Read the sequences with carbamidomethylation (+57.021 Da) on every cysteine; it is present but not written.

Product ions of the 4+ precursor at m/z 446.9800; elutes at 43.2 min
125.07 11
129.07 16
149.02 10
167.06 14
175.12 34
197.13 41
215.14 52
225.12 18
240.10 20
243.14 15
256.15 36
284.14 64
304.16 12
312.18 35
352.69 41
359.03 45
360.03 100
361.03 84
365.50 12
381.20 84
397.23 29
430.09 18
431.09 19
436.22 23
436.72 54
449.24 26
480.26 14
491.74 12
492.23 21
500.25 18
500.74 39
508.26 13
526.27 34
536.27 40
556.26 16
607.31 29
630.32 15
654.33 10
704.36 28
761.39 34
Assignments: y1 +R (175.12); y2 +H (312.18); y3 +H (449.24); y3++ (225.12); y4 +S (536.27); y5 +A (607.31); y5++ (304.16); y6 +P (704.36); y6++ (352.69); y7 +G (761.39); y7++ (381.20); y11++ (630.32); b2 +EL (243.14); b4 +PW (526.27); y8-H2O++ (436.22); y8-NH3++ (436.72); y9-H2O++ (500.25); y9-NH3++ (500.74); b4-H2O (508.26); a2 (215.14); int. PW-CO (256.15); int. PW (284.14); int. LPW (397.23); int. PWLEQ (654.33)
Sequences that fit:
1. ELPWLEQQGPASHHR | firm
Molecular formula: C79H117N25O23
Error: +8.7 ppm
Matched intensity: 63%
Bond coverage: 9 of 14
Taxon: Homo sapiens
Neutral mass: 1783.891 Da

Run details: Sample species: Homo sapiens. Spectra were acquired by HCD fragmentation.